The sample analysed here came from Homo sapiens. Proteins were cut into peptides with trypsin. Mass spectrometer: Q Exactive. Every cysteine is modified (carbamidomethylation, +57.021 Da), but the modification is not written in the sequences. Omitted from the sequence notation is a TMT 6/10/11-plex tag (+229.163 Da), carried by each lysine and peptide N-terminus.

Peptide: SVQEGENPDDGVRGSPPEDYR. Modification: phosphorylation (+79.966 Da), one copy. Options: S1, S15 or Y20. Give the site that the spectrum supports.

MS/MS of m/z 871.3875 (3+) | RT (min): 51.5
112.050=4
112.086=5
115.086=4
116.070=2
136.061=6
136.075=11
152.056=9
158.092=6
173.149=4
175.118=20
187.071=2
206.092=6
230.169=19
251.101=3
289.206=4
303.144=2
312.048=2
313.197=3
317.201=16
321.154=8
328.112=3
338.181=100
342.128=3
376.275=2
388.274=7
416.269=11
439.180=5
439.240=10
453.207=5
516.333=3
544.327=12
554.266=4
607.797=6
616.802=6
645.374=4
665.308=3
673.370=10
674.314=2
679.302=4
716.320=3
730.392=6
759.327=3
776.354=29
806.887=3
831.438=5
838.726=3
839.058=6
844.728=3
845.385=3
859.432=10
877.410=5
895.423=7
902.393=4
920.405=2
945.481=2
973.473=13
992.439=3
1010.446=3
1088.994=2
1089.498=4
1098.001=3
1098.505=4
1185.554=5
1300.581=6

Position of the modification: S15. Written out: SVQEGENPDDGVRGS(ph)PPEDYR. Agreement with y2 at 338.181, y3 at 453.207 and y6 at 776.354 is found for S15 but not for Y20. b1 at 317.201, b3 at 544.327 and b7 at 973.473 can be explained by S15 but not by S1.

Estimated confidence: almost certain
Peak identities:
112.086 → immonium R-17
136.075 → immonium Y
158.092 → y1-17
175.118 → y1
187.071 → int(EG)
230.169 → whole tag
289.206 → a1
313.197 → int(GVR)
317.201 → b1
321.154 → y2-17
328.112 → int(PDD)
338.181 → y2
342.128 → int(PED)
388.274 → a2
416.269 → b2
439.180 → int(PPED)
453.207 → y3
516.333 → a3
544.327 → b3
607.797 → y11-98^2+
645.374 → a4
665.308 → y12-98^2+
673.370 → b4
679.302 → y5
730.392 → b5
759.327 → y6-17
776.354 → y6
806.887 → b13^2+
831.438 → a6
838.726 → p-98^3+
839.058 → p-98^3+ isotope
859.432 → b6
902.393 → y8-98
945.481 → a7
973.473 → b7
1088.994 → b19-98^2+
1089.498 → b19-98^2+ isotope
1185.554 → b9
1300.581 → b10